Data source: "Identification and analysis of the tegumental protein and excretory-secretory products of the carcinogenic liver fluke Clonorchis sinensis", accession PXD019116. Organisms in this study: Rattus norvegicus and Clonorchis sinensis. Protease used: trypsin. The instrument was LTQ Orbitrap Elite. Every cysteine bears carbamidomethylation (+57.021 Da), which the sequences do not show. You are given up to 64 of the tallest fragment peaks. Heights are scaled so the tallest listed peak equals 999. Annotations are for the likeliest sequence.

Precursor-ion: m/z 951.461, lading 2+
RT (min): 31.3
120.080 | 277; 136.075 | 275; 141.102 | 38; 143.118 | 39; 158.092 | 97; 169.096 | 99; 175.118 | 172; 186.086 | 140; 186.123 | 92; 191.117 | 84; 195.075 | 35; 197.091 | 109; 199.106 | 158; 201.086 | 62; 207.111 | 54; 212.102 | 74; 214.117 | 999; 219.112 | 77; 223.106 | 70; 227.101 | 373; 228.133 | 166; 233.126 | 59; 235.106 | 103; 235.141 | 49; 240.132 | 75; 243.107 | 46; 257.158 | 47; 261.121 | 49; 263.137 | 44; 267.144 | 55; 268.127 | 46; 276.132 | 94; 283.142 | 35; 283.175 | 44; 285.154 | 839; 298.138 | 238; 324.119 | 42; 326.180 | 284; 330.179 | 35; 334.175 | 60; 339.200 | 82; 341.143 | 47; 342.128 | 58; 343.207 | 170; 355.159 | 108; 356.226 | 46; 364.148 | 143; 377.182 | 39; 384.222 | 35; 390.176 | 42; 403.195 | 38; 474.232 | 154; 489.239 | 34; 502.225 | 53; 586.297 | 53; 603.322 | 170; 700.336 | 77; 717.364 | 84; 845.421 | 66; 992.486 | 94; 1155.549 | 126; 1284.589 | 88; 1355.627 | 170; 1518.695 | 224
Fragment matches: 175.118: y(1) +R; 343.207: y(3) +PA; 603.322: y(5) +PY; 717.364: y(6) +N; 845.421: y(7) +Q; 992.486: y(8) +F; 1155.549: y(9) +Y; 1284.589: y(10) +E; 1355.627: y(11) +A; 1518.695: y(12) +Y; 214.117: b(2) +VN; 285.154: b(3) +A; 384.222: b(4) +V; 158.092: y(1)-NH3; 326.180: y(3)-NH3; 489.239: y(4)-NH3; 586.297: y(5)-NH3; 700.336: y(6)-NH3; 197.091: b(2)-NH3; 267.144: b(3)-H2O; 268.127: b(3)-NH3; 186.123: a(2); 257.158: a(3); 356.226: a(4); 141.102: internal PA-CO; 169.096: internal PA; 186.086: internal NA; 201.086: internal AE; 207.111: internal YA-CO; 212.102: internal NP; 233.126: internal PY-CO; 235.106: internal YA; 235.141: internal VY-CO; 243.107: internal QN; 261.121: internal PY; 263.137: internal VY; 276.132: internal FQ; 334.175: internal AVY; 364.148: internal YAE; 390.176: internal FQN; 120.080: imm F; 136.075: imm Y
Likeliest peptide: VNAVYAEYFQNPYPAR [firm]
Monoisotopic mass: 1900.9108 Da | Backbone bonds with an ion: 12 of 15 | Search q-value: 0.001 | Species: Clonorchis sinensis | Order taken from the database: V1-N2, P12-Y13, P14-A15